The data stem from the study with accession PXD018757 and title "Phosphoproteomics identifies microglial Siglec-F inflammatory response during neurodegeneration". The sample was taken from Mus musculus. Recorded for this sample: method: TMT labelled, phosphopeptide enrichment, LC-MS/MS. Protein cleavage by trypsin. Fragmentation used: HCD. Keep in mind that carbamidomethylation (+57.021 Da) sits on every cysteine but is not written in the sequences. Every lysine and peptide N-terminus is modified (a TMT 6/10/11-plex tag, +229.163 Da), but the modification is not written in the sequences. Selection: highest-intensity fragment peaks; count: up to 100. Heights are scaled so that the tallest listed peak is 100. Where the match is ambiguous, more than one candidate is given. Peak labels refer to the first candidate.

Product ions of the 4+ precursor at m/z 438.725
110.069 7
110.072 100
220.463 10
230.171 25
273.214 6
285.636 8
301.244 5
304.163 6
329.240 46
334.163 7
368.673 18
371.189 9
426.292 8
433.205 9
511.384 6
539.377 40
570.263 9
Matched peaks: 110.07 imm H | 329.24 b1 | 539.38 b3 | 230.17 whole tag | 368.67 y6-98(2+) | 570.26 y4 | 433.21 y3 | 285.64 y4(2+) | 426.29 b2 | 334.16 y5(2+) | 511.38 a3 | 304.16 y2 | 301.24 a1
Peptide call: VPLHLES[Phospho]PHEER
Confidence: very strong, 99%
PTMs: phosphorylation on S7; Monoisotopic mass: 1750.8606 Da; Cleavages seen: 7 of 11; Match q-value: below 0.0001; Protein match: Diacylglycerol kinase eta (Dgkh, D3YXJ0); Species: Mus musculus